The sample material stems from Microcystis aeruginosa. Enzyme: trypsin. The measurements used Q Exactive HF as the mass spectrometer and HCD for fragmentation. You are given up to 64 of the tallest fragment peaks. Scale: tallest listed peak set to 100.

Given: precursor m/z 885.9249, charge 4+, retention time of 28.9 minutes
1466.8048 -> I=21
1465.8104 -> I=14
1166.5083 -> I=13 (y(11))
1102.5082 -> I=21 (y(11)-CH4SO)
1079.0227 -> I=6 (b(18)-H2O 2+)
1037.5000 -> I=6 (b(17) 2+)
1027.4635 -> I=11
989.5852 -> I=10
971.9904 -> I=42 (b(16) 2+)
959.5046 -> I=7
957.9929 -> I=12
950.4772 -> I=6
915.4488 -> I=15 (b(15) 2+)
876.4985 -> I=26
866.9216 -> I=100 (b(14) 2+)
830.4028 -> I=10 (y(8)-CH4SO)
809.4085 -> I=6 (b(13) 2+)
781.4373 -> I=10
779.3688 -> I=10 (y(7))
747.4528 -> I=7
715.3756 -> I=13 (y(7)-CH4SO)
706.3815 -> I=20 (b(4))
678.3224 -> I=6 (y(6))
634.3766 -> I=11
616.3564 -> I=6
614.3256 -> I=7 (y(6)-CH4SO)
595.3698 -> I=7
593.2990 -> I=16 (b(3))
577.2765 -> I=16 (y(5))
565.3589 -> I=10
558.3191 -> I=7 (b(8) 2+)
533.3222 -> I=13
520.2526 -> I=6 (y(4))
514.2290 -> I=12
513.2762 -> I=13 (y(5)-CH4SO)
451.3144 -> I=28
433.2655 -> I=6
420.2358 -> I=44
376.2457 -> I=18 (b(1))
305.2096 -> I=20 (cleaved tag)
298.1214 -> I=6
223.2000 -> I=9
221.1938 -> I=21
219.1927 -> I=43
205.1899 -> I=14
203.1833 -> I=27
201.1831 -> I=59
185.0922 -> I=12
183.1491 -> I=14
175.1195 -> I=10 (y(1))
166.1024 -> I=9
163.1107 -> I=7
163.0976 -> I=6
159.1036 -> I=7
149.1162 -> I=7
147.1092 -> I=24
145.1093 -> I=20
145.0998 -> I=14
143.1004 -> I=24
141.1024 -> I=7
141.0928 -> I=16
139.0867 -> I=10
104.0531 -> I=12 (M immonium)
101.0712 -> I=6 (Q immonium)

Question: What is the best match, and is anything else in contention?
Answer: [iTRAQ8plex]-AC[Carbamidomethyl]GLPGVRPGTSC[Carbamidomethyl]DPIMTTVGSQDTTGPM[Oxidation]TR
Confidence in the match: secure, 99%
Close rivals: nothing close

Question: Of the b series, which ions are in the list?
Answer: b1, b3, b4, b8, b13, b14, b15, b16 and b17.